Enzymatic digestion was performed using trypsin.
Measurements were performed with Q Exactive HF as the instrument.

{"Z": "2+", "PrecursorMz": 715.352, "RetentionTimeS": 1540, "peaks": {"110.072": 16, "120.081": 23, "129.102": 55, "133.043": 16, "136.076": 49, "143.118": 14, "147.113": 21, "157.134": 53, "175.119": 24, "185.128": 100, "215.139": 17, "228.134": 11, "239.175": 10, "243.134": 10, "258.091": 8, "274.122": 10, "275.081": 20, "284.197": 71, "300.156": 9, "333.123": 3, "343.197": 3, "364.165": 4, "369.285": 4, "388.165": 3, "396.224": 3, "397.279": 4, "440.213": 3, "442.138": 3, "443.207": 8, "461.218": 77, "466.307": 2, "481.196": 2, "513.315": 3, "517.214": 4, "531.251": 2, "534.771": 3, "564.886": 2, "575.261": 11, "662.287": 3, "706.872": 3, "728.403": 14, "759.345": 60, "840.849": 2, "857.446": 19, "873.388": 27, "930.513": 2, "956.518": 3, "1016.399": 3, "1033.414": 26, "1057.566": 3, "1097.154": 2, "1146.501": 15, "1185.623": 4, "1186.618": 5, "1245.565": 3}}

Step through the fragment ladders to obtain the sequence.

The precursor sits at m/z 715.352 with charge 2+, so the neutral mass is 1428.689 Da.

y series, C-terminal end first, starting from the mass of water plus a proton (19.018):
y1 147.113: +128.095 = K
y3 364.165: +217.052 = a gap, perhaps C(+57.02) + G
y4 461.218: +97.053 = P
y5 575.261: +114.043 = N
y6 662.287: +87.026 = S
y7 759.345: +97.058 = P
y8 873.388: +114.043 = N
y9 1033.414: +160.026 = C(+57.02)
y10 1146.501: +113.087 = L/I
y11 1245.565: +99.064 = V
Last y -> MH+ (whole peptide): 184.13 = a gap, perhaps A + L/I

b ladder, starting at 1.007 for a proton, read from the N-terminus:
b2 185.128: +184.121 = a gap, perhaps A + L/I
b3 284.197: +99.069 = V
b4 397.279: +113.082 = L/I

Sequence with mass gaps: (184.121 Da)VLC(cam)NPSNP(217.052 Da)K. Each L may be isoleucine.

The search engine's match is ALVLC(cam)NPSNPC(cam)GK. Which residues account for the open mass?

The gap of 184.121 is AL, calculated 184.121.
The gap of 217.052 is C(cam)G, calculated 217.052.
The peptide's calculated mass is 1428.685 Da.

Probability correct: 0.99
Peak identities: 129.102 (y1-H2O) | 133.043 (imm. C(cam)) | 147.113 (y1) | 157.134 (a2) | 185.128 (b2) | 258.091 (int. PC(cam)) | 274.122 (int. LC(cam)) | 275.081 (int. C(cam)N) | 284.197 (b3) | 364.165 (y3) | 369.285 (a4) | 388.165 (int. LC(cam)N) | 397.279 (b4) | 443.207 (y4-H2O) | 461.218 (y4) | 517.214 (y9²⁺) | 575.261 (y5) | 662.287 (y6) | 759.345 (y7) | 873.388 (y8) | 1016.399 (y9-NH3) | 1033.414 (y9) | 1146.501 (y10) | 1245.565 (y11)